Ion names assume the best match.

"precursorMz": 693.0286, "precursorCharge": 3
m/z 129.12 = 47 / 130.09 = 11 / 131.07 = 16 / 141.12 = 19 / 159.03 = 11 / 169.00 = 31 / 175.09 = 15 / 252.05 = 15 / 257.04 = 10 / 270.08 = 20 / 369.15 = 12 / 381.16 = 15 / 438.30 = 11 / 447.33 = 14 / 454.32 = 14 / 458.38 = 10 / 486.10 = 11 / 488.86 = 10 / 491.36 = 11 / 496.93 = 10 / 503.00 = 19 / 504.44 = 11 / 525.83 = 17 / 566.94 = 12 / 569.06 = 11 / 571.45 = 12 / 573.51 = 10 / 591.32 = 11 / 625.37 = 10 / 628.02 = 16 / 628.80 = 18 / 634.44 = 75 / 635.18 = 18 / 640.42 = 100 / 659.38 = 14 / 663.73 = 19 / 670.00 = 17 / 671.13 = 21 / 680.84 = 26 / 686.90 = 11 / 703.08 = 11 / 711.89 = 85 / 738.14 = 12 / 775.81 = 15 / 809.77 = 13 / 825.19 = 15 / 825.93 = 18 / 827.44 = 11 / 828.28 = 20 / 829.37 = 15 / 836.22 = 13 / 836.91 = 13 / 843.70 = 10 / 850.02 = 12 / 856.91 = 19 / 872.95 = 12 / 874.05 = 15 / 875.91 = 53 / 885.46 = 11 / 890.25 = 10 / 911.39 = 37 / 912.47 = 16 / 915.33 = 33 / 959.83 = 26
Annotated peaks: y3 at 381.16 | y5 at 569.06 | y8 at 828.28 | y9 at 915.33 | y14^2+ at 711.89 | y15^2+ at 775.81 | y17^2+ at 875.91 | y18^2+ at 911.39 | y19^2+ at 959.83 | y19^3+ at 640.42 | b2 at 159.03 | b13^2+ at 625.37 | y1-H2O at 129.12 | a2 at 131.07
Hits:
1. SAPATVKPPANQSSATTSPHK (99%)
Calculated mass: 2076.0600 Da
Mass error: +1.9 ppm
Explained intensity: 38%
Source protein: Centrosome-associated zinc finger protein Cp190 (Cp190, Q24478)
Position in protein: 375-395
Species: Drosophila melanogaster
Order taken from the database: S1-A2, T5-V6, P8-Q12, S14-T16, T17-S18, P19-K21

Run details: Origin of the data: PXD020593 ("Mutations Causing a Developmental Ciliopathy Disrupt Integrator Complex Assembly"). Species listed for the study: Drosophila melanogaster and Homo sapiens. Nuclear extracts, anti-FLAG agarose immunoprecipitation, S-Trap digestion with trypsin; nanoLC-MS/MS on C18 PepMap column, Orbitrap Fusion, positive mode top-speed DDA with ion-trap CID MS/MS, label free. The sample: strain: S2. Digested with trypsin. MS instrument: Orbitrap Fusion. MS2 resolution: low (0.5 m/z tolerance).